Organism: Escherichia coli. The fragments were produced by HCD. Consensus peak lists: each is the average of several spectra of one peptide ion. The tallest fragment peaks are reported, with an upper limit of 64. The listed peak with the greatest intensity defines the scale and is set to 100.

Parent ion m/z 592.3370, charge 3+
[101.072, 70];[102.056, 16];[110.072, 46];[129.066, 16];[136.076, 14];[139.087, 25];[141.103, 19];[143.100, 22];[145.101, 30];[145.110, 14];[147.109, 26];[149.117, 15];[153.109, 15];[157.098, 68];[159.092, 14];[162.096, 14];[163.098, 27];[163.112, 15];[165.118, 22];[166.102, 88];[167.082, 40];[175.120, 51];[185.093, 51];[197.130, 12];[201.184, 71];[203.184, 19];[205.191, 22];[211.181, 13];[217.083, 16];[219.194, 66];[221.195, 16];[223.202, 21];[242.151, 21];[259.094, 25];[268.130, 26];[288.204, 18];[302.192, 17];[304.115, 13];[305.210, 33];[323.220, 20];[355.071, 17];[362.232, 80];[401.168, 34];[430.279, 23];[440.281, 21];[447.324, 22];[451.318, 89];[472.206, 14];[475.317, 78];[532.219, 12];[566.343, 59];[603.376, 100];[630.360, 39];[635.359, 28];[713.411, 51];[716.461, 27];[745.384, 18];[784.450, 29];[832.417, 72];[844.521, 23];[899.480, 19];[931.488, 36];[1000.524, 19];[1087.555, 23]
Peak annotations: 101.072 -> imm. Q, 102.056 -> imm. E, 175.120 -> y1, 305.210 -> tag ion, 362.232 -> b1, 430.279 -> y4, 447.324 -> a2, 475.317 -> b2, 603.376 -> b3, 630.360 -> y6, 716.461 -> b4, 745.384 -> y7, 832.417 -> y8, 844.521 -> b5, 931.488 -> y9
What it could be:
  [+304.2054]-GIQLQVSDAELAAR (99%)
PTMs: an iTRAQ 8-plex tag on the N-terminus
Formula: C69[13C]7H131N22[15N]O25
Calculated monoisotopic mass: 1773.9892 Da
Cleavages seen: 10 of 13